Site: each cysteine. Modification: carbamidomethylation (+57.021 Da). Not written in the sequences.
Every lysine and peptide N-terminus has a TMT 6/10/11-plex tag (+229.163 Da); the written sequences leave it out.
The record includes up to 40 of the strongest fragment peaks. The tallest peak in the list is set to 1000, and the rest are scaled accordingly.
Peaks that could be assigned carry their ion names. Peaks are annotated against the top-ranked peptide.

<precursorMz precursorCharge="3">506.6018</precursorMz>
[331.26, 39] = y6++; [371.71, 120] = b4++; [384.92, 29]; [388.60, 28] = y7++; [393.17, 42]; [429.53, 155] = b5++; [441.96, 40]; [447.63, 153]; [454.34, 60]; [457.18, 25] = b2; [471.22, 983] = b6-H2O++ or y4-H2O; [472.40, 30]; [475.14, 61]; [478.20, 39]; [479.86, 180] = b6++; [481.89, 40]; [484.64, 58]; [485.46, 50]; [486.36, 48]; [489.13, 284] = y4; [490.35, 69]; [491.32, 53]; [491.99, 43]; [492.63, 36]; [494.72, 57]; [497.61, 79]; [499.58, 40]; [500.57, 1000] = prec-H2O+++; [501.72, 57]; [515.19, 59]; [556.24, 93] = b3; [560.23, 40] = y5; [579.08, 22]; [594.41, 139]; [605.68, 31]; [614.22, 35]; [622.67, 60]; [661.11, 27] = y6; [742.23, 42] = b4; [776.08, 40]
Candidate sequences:
- VQVWDTAGQER (confidence 0.99)
Mass error: -0.1 ppm | Matched intensity: 67% | Bonds covered: 6 of 10 | Protein: Ras-related protein Rab-33A (Rab33a, P97950) | Residues: 87-97 | Species: Mus musculus | Precursor neutral mass: 1516.784 Da

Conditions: Derived from Mus musculus. Proteolysis was carried out with trypsin. The experiment used CID for fragmentation. MS2 resolution: low (0.5 m/z tolerance).